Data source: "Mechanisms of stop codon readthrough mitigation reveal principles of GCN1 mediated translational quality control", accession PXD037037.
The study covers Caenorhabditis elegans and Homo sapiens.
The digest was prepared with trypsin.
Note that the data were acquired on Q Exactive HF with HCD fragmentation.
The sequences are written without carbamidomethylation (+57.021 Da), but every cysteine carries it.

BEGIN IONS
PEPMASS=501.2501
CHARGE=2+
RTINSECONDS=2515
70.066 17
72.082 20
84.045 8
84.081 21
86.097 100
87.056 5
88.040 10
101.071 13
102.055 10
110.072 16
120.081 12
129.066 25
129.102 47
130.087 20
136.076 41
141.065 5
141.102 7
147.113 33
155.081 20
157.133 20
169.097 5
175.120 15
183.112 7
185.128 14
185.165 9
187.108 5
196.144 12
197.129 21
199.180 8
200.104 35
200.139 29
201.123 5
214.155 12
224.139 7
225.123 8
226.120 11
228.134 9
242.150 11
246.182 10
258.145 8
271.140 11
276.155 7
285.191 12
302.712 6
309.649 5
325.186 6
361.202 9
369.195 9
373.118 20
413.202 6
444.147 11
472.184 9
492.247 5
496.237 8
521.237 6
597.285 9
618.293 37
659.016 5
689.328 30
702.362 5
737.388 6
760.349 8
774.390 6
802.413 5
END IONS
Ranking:
1) AGGNNGGLWR: 0.90
Modified residues: none
Elemental formula: C42H64N16O13
Calculated mass: 1000.4839 Da
Precursor error: +1.8 ppm
Protein: Protein transport protein Sec61 subunit beta (sec-61.b, Q95XS2)
Protein positions: 31-40
Order not fixed by the main ion series: A1-G2, G3-N4, N5-L8
Peak labels:
mz,ion
86.097,imm L/I
129.066,b2
175.120,y1
101.071,a2
361.202,y2
87.056,imm N
492.247,prec-H2O^2+
702.362,y6
Probable second peptide in the scan: AGAIAPCDVK, charge 2, m/z 501.26; its peaks: y1 147.113, b3 200.104, y2 246.182, y4 521.237, y5 618.293, y6 689.328, y7 802.413